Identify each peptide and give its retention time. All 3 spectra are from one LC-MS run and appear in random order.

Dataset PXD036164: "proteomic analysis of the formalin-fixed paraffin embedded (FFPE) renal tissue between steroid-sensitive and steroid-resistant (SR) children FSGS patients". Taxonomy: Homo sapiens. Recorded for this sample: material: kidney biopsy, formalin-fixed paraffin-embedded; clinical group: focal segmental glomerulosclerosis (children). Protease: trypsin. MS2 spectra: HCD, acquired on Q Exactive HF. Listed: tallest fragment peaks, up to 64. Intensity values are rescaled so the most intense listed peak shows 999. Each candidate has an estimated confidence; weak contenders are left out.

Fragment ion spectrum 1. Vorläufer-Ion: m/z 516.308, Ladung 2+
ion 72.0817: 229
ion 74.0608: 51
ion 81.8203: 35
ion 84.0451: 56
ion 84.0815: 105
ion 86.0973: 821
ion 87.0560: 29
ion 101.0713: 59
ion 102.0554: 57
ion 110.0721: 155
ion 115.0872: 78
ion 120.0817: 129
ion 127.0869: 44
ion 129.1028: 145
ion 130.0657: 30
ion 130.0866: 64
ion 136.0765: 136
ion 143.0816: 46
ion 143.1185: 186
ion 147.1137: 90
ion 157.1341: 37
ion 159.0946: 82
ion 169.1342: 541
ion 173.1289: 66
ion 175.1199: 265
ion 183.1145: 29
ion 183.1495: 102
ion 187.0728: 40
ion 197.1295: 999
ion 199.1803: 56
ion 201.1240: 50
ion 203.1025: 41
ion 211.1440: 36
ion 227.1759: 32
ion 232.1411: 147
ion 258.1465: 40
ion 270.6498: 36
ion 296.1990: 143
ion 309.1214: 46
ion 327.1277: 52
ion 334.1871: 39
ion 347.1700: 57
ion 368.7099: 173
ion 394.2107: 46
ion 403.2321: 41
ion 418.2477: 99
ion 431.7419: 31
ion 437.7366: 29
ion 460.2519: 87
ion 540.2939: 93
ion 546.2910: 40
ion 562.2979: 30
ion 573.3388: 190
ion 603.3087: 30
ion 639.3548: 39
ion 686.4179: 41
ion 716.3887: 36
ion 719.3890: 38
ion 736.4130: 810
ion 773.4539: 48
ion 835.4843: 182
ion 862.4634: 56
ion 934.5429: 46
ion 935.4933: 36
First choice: PVVPVHLDR
P(correct): 0.99
Labelled peaks:
175.12	y1 +R
403.23	y3 +LD
540.29	y4 +H
270.65	y4^2
639.35	y5 +V
736.41	y6 +P
368.71	y6^2
835.48	y7 +V
418.25	y7^2
934.54	y8 +V
197.13	b2 +PV
296.20	b3 +V
719.39	y6-17
169.13	a2
334.19	int PVH
562.30	int PVHLD
72.08	V immonium
86.10	L/I immonium
110.07	H immonium
Recorded at 24.8 min

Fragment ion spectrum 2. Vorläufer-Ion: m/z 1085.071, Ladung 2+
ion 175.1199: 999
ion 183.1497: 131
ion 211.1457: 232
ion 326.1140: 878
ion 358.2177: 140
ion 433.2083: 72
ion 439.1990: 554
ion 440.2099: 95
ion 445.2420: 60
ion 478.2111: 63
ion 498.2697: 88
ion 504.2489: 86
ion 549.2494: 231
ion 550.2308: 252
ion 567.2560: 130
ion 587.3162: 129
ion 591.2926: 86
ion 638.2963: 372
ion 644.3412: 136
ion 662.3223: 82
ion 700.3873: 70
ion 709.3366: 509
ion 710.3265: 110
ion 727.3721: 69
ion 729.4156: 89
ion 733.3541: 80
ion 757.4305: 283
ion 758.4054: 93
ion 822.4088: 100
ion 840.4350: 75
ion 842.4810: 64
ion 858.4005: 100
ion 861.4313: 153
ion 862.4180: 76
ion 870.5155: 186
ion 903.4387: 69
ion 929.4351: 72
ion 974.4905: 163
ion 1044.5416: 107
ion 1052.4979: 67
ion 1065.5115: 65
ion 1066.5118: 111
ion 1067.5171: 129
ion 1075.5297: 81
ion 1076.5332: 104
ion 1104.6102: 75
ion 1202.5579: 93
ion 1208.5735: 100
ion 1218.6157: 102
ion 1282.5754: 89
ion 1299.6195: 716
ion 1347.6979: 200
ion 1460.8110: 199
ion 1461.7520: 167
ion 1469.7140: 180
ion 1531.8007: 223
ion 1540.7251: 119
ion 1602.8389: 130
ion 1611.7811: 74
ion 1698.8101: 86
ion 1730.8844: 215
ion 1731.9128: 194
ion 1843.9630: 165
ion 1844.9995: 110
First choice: IPIFSAAGLPHNEIAAQIC[+47.9847]R
P(correct): 0.90
Labelled peaks:
175.12	y1 +R
326.11	y2 +C[+47.9847]
439.20	y3 +I
567.26	y4 +Q
638.30	y5 +A
709.34	y6 +A
822.41	y7 +I
1065.51	y9 +NE
1202.56	y10 +H
1299.62	y11 +P
1469.71	y13 +GL
1540.73	y14 +A
1611.78	y15 +A
1698.81	y16 +S
211.15	b2 +IP
757.43	b8
870.52	b9 +L
1104.61	b11 +PH
1347.70	b13 +NE
1460.81	b14 +I
1531.80	b15 +A
1602.84	b16 +A
549.25	y4-18
550.23	y4-17
1282.58	y11-17
183.15	a2
1076.53	parent-17^2
445.24	int PIFS
587.32	int PIFSAA
591.29	int PHNEI
662.32	int PHNEIA
Recorded at 52.9 min

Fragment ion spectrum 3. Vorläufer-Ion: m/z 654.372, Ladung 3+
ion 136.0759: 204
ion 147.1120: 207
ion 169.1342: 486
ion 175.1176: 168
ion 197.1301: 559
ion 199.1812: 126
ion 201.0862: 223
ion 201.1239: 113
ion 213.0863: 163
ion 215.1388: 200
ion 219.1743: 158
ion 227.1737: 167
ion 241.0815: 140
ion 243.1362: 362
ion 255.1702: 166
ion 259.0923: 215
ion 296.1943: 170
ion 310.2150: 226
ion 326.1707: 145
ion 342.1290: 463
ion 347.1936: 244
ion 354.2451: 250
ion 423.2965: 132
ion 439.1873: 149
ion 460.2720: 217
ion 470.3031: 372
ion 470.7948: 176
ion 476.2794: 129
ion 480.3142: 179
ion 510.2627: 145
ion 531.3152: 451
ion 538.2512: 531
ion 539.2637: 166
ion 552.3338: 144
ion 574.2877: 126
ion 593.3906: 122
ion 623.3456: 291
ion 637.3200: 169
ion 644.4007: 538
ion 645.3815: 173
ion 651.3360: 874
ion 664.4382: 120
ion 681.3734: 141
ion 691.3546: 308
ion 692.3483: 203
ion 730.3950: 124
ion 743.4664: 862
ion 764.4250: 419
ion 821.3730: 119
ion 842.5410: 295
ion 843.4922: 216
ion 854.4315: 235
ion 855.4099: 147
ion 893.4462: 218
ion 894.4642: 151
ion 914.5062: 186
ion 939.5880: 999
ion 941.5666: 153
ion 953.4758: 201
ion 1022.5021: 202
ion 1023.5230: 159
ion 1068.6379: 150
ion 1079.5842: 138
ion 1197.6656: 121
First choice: PDEPVLLEEPVVLALAEK
P(correct): 0.99
Labelled peaks:
147.11	y1 +K
347.19	y3 +AE
460.27	y4 +L
531.32	y5 +A
644.40	y6 +L
743.47	y7 +V
842.54	y8 +V
939.59	y9 +P
470.30	y9^2
1068.64	y10 +E
1197.67	y11 +E
213.09	b2 +PD
342.13	b3 +E
439.19	b4 +P
538.25	b5 +V
651.34	b6 +L
764.43	b7 +L
893.45	b8 +E
1022.50	b9 +E
169.13	int PV-28
197.13	int PV
199.18	int LL-28
201.09	int AE
215.14	int LE-28
227.17	int LL
241.08	int EE-18
243.14	int LE
259.09	int EE
310.22	int PVL
326.17	int EPV
423.30	int PVLL
Recorded at 71.2 min